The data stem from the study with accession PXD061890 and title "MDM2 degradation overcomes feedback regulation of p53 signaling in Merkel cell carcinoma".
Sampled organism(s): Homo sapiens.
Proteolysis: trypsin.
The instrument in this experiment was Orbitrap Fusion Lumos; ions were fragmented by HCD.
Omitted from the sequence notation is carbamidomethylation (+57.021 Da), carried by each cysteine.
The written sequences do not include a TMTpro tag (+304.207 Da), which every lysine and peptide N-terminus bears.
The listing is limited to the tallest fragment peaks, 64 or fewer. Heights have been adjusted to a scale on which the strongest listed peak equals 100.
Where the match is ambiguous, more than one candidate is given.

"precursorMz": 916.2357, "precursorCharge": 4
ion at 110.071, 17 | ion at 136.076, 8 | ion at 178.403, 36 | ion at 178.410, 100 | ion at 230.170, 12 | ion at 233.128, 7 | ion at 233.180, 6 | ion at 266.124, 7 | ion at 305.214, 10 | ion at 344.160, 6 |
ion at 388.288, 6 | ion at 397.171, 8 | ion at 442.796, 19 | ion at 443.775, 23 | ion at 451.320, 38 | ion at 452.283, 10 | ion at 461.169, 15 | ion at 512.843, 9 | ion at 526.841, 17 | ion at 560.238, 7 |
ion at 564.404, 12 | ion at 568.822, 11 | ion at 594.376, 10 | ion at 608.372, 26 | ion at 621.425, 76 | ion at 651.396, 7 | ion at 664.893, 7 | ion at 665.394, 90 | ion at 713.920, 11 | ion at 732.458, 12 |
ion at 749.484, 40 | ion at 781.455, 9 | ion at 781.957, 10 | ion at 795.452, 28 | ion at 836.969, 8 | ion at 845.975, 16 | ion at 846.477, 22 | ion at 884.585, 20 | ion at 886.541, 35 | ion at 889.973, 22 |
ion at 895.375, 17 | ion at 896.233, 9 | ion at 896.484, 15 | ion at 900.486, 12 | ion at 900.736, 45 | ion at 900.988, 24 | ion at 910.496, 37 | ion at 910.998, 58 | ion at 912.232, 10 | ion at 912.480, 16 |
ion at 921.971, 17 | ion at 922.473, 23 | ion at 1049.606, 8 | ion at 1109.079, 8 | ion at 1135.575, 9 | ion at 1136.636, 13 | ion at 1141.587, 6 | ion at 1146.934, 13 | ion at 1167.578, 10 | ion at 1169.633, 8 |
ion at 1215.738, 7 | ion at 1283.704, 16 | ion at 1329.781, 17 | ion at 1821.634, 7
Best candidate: FKPAYNPYTEPSM(+15.99)EVFSYHQGLK (prob. 99%)
Formula: C152[13C]21H256N32[15N]6O46S; Theoretical neutral mass: 3660.9108 Da; Explained intensity: 64%; Cleavages seen: 17 of 22; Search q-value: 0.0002; Protein match: Phenylalanine--tRNA ligase alpha subunit (FARSA, Q9Y285); Residues: 405-427; Taxon: Homo sapiens
Peak annotations: {"110.071": "imm(H)", "136.076": "imm(Y)", "266.124": "int(HQ)", "305.214": "whole tag", "442.796": "b(2)++", "443.775": "y(5)++", "451.320": "y(1)+", "452.283": "b(1)+", "461.169": "int(EPSM(+15.99))", "526.841": "b(4)++", "560.238": "int(PSM(+15.99)EV)", "564.404": "y(2)+", "568.822": "y(7)++", "608.372": "b(5)++", "621.425": "y(3)+", "665.394": "b(6)++", "713.920": "b(7)++", "732.458": "y(4)-NH3+", "749.484": "y(4)+", "795.452": "b(8)++", "836.969": "b(9)-H2O++", "845.975": "b(9)++", "846.477": "b(9)++ iso1", "884.585": "b(2)+", "886.541": "y(5)+", "889.973": "y(13)-CH4SO++", "910.496": "b(10)++", "910.998": "b(10)++ iso1", "921.971": "y(13)++", "922.473": "y(13)++ iso1", "1049.606": "y(6)+", "1136.636": "y(7)+", "1215.738": "b(5)+", "1283.704": "y(8)+", "1329.781": "b(6)+"}